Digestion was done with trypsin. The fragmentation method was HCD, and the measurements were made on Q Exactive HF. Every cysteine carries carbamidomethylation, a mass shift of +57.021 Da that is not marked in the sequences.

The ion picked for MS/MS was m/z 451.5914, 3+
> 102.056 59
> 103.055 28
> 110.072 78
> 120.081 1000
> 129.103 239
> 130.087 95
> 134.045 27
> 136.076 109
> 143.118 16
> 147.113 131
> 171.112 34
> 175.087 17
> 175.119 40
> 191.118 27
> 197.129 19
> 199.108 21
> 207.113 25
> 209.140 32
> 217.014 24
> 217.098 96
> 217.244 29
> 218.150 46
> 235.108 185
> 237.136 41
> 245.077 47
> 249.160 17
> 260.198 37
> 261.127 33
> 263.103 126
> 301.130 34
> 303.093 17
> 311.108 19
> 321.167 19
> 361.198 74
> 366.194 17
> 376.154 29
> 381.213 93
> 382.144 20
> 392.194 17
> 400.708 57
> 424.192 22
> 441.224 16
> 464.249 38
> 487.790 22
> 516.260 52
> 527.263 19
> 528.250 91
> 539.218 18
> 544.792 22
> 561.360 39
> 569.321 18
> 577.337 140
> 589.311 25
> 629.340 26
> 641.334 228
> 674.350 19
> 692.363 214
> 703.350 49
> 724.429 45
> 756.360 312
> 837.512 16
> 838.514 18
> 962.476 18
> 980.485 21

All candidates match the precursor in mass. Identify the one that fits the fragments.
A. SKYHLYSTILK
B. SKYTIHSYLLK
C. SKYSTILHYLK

A - SKYHLYSTILK. Matches (b and y ions) = 10 for A, 5 for B and 4 for C.

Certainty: secure, 99%
Ions assigned:
147.113	y1
260.198	y2
561.360	y5
724.429	y6
837.512	y7
487.790	y8++
569.321	y9++
516.260	b4
629.340	b5
980.485	b8
129.103	y1-H2O
130.087	y1-NH3
199.108	b2-NH3
962.476	b8-H2O
110.072	imm(H)
136.076	imm(Y)